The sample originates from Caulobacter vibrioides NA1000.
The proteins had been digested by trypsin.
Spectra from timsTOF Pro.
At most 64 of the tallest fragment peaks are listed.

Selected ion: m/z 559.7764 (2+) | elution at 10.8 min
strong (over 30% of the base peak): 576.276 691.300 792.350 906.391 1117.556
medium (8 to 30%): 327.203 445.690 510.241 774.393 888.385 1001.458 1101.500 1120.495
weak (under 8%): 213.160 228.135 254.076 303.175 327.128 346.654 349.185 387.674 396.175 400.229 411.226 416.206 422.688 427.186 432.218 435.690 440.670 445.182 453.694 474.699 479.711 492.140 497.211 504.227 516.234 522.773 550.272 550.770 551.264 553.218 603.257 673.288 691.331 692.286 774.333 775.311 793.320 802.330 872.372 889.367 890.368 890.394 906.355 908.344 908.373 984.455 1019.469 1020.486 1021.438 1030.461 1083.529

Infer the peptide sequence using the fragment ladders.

Since the precursor at m/z 559.7764 has charge 2+, its neutral mass is 1117.538 Da.

Beginning at water plus a proton (19.018), read the y ions from the C-terminus:
y2 303.175: +284.157 = a gap consistent with Q + R
y3 432.218: +129.043 = E
y5 576.276: +144.058 = a gap consistent with G + S
y6 691.300: +115.024 = D
y7 792.350: +101.050 = T
y8 906.391: +114.041 = N
y9 1019.469: +113.078 = L/I
Delta mass, final y ion to intact peptide (MH+): 99.08 = V

From the N-terminus, the b series, with one proton (1.007) as its origin:
b2 213.160: +212.153 = a gap consistent with L/I + V
b3 327.203: +114.043 = N

These singly charged ions give only part of the sequence: VLNTD[144.058]E[284.157]. Any L could be I.

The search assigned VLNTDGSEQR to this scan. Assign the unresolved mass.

GS weighs 144.053, for the gap of 144.058.
QR weighs 284.160, for the gap of 284.157.
Its calculated mass is 1117.536 Da, and the precursor gives 1117.538.

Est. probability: 0.99
Matched peaks:
213.160 → b2+
228.135 → internal LN
303.175 → y2+
327.203 → b3+
387.674 → y7-H2O++
411.226 → b4-NH3+
432.218 → y3+
445.182 → y8-NH3++
453.694 → y8++
510.241 → y9++
550.770 → prec-H2O++
551.264 → prec-NH3++
576.276 → y5+
673.288 → y6-H2O+
691.300 → y6+
774.333 → y7-H2O+
775.311 → y7-NH3+
792.350 → y7+
888.385 → y8-H2O+
889.367 → y8-NH3+
906.391 → y8+
1001.458 → y9-H2O+
1019.469 → y9+